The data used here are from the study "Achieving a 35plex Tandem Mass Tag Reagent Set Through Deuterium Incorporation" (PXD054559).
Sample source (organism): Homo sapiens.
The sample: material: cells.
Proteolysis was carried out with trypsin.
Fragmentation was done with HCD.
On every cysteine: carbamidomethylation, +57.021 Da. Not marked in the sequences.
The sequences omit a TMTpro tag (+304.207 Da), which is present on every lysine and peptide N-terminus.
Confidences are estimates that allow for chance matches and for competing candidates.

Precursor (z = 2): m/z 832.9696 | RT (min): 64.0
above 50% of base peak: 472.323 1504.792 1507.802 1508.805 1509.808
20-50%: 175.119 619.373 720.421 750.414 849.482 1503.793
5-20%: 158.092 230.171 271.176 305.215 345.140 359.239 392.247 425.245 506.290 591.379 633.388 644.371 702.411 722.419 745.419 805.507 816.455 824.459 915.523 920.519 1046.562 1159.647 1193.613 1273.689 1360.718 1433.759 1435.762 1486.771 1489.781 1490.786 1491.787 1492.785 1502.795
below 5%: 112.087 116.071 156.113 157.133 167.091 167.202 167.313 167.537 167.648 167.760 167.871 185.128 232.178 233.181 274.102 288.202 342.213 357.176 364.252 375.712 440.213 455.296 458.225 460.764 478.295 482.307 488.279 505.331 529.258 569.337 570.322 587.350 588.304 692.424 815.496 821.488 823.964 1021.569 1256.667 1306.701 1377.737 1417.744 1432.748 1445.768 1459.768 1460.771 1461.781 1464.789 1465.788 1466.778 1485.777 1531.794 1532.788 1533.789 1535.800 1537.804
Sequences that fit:
1) SNLMVATGDLAIR (very strong)
Modifications: only the fixed ones | Error: -0.3 ppm | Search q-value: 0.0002 | From protein: Condensin complex subunit 1 (NCAPD2, Q15021) | Taxon: Homo sapiens
Ions assigned: 175.119 y1; 288.202 y2; 359.239 y3; 472.323 y4; 587.350 y5; 644.371 y6; 745.419 y7; 816.455 y8; 915.523 y9; 1046.562 y10; 1159.647 y11; 1273.689 y12; 392.247 b1; 506.290 b2; 619.373 b3; 750.414 b4; 849.482 b5; 920.519 b6; 1021.569 b7; 1193.613 b9; 1306.701 b10; 1377.737 b11; 158.092 y1-NH3; 271.176 y2-NH3; 342.213 y3-NH3; 455.296 y4-NH3; 569.337 y5-H2O; 570.322 y5-NH3; 1256.667 y12-NH3; 488.279 b2-H2O; 1360.718 b11-NH3; 364.252 a1; 478.295 a2; 591.379 a3; 722.419 a4; 821.488 a5; 823.964 p-H2O++; 824.459 p-NH3++; 157.133 internal-LA-CO; 185.128 internal-LA; 274.102 internal-TGD; 345.140 internal-ATGD; 357.176 internal-GDLA; 112.087 imm. R-NH3; 305.215 whole tag